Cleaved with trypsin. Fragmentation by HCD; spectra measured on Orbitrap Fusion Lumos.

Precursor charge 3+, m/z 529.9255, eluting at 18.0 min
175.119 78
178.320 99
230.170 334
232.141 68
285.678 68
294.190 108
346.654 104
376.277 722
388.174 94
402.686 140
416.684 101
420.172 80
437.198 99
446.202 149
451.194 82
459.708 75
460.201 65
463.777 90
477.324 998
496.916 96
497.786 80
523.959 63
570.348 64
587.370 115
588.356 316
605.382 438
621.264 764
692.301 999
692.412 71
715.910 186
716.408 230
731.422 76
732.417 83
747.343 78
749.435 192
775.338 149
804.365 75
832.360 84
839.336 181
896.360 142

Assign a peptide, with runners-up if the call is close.
ARDYDAM(+15.99)GSQTK(+229.16) 0.99

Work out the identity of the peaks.
* 230.170 = whole tag
* 294.190 = y3-H2O^2
* 346.654 = b6^2
* 376.277 = y1
* 420.172 = b7^2
* 477.324 = y2
* 587.370 = y3-H2O
* 588.356 = y3-NH3
* 605.382 = y3
* 621.264 = b5
* 692.301 = b6
* 692.412 = y4
* 731.422 = y5-H2O
* 732.417 = y5-NH3
* 749.435 = y5
* 775.338 = b7-CH4SO
* 832.360 = b8-CH4SO
* 839.336 = b7
* 896.360 = b8